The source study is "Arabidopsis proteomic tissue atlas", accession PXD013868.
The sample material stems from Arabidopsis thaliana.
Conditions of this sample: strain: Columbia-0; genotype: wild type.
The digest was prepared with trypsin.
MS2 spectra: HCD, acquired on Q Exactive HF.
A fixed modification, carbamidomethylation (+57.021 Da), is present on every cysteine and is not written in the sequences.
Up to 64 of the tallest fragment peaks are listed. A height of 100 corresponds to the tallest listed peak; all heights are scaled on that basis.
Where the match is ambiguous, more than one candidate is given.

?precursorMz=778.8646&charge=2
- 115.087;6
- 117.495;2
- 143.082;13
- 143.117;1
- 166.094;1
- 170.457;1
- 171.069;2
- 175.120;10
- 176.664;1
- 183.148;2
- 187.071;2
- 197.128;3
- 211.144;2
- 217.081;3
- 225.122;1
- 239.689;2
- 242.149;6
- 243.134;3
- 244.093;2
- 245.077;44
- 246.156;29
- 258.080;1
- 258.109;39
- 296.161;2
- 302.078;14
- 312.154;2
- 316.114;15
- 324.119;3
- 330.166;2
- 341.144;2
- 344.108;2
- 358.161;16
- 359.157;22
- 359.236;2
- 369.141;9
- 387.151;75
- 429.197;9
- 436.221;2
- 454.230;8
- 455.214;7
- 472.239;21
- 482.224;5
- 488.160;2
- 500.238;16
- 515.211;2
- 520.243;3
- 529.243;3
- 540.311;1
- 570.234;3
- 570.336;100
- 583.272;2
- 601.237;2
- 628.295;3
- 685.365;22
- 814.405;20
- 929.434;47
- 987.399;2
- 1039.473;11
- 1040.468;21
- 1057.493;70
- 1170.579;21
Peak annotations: 175.120 y1 +R, 246.156 y2 +A, 359.236 y3 +I, 570.336 y5 +PN, 685.365 y6 +D, 814.405 y7 +E, 929.434 y8 +D, 1057.493 y9 +Q, 529.243 y9++, 1170.579 y10 +I, 143.082 b2 +AA, 258.109 b3 +D, 387.151 b4 +E, 500.238 b5 +I, 628.295 b6 +Q, 987.399 b9 +DED, 1039.473 y9-H2O, 1040.468 y9-NH3, 520.243 y9-H2O++, 369.141 b4-H2O, 482.224 b5-H2O, 115.087 a2, 359.157 a4, 472.239 a5, 187.071 internal AD, 217.081 internal DE-CO, 225.122 internal EI-H2O, 242.149 internal IQ, 243.134 internal EI, 244.093 internal QD, 245.077 internal DE, 316.114 internal ADE, 358.161 internal DEI, 429.197 internal ADEI, 488.160 internal QDED
Rank 1: AADEIQDEDPNIAR
Match probability: 99%
Alternative assignments: none found
Mods: none
Monoisotopic mass: 1555.7114 Da
Error: +2.1 ppm
Matched intensity: 90%